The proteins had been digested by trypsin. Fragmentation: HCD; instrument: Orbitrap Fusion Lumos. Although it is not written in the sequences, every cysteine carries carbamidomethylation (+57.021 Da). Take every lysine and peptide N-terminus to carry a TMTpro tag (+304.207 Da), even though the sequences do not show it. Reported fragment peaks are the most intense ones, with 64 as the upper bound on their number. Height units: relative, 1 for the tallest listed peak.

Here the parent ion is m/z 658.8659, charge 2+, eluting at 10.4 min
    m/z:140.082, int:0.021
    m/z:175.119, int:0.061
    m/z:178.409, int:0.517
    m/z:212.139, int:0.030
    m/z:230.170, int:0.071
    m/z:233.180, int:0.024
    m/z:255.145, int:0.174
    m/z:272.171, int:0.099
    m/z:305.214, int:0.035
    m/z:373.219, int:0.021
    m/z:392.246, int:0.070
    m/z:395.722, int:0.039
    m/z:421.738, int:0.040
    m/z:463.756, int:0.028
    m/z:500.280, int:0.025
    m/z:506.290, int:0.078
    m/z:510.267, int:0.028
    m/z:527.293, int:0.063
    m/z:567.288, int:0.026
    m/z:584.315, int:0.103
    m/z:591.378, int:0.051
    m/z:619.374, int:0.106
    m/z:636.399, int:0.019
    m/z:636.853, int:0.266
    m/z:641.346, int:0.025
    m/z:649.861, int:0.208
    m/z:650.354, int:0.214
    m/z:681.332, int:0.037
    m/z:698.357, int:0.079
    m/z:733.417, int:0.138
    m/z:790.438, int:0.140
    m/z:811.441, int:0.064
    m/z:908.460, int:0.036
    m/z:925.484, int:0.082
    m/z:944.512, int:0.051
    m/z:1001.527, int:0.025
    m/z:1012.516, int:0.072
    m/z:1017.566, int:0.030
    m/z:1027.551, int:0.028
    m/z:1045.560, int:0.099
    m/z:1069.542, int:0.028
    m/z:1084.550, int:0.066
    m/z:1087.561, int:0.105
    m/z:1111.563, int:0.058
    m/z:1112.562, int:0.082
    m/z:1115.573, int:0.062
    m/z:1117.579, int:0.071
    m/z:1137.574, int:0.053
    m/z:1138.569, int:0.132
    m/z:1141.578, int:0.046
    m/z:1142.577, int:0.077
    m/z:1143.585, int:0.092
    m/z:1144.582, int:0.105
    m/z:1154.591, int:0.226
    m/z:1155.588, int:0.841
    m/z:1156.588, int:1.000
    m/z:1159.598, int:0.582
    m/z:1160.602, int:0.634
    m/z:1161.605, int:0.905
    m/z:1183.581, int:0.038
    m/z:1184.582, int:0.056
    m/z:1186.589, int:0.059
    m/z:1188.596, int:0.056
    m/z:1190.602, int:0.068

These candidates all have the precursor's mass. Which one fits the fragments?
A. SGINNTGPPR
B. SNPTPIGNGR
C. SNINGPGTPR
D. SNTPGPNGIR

Answer: C (SNINGPGTPR). b and y ions with a match: 8 for A, 5 for B, 15 for C and 5 for D.

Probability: 0.99
Assigned peaks: y1 = 175.12 | y2-NH3 = 255.15 | y2 = 272.17 | cleaved tag = 305.21 | y3 = 373.22 | b1 = 392.25 | b2 = 506.29 | y5-NH3 = 510.27 | y5 = 527.29 | y6-NH3 = 567.29 | y6 = 584.32 | a3 = 591.38 | b3 = 619.37 | parent-H2O^2 = 649.86 | parent-NH3^2 = 650.35 | y7-NH3 = 681.33 | y7 = 698.36 | b4 = 733.42 | b5 = 790.44 | y8 = 811.44 | y9-NH3 = 908.46 | y9 = 925.48 | b7 = 944.51 | a8 = 1017.57 | b8-H2O = 1027.55 | b8 = 1045.56